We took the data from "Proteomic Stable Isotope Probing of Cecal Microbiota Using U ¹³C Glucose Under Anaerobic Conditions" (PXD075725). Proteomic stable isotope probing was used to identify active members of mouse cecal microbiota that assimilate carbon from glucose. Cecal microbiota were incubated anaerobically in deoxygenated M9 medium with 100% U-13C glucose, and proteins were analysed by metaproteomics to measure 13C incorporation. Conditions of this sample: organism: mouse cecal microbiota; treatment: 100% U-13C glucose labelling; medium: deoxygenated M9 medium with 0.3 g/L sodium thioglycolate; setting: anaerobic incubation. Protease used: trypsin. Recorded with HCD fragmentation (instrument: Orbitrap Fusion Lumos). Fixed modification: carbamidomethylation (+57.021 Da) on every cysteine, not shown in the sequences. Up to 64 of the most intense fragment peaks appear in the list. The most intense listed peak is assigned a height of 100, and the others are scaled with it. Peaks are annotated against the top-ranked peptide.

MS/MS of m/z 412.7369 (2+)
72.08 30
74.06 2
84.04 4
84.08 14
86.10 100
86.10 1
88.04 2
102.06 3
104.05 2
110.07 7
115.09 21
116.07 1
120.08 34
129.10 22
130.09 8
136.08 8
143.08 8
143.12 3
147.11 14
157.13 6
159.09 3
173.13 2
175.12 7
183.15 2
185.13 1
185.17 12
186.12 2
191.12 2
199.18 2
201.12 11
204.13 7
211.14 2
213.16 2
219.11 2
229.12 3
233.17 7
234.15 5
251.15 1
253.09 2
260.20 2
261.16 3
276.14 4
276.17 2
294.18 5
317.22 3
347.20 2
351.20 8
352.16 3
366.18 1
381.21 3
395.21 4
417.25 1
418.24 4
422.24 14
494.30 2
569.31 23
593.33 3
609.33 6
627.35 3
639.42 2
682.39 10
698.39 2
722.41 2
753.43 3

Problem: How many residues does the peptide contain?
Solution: Peptide length = 8 residues.

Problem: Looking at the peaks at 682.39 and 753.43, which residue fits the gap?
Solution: The gap amounts to 71.04; the matching residue is alanine (A) at residue mass 71.04.

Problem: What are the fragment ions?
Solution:
| m/z | ion |
|---|---|
| 147.11 | y1 +K |
| 294.18 | y2 +F |
| 351.20 | y3 +G |
| 422.24 | y4 +A |
| 569.31 | y5 +F |
| 682.39 | y6 +I |
| 753.43 | y7 +A |
| 143.08 | b2 +AA |
| 129.10 | y1-H2O |
| 130.09 | y1-NH3 |
| 276.17 | y2-H2O |
| 115.09 | a2 |
| 157.13 | int(AI-CO) |
| 185.13 | int(AI) |
| 191.12 | int(FA-CO) |
| 219.11 | int(FA) |
| 233.17 | int(IF-CO) |
| 261.16 | int(IF) |
| 276.14 | int(FAG) |
| 84.08 | K-NH3 immonium |
| 86.10 | L/I immonium |
| 120.08 | F immonium |

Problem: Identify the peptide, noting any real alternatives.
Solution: AAIFAGFK
Match probability: 0.99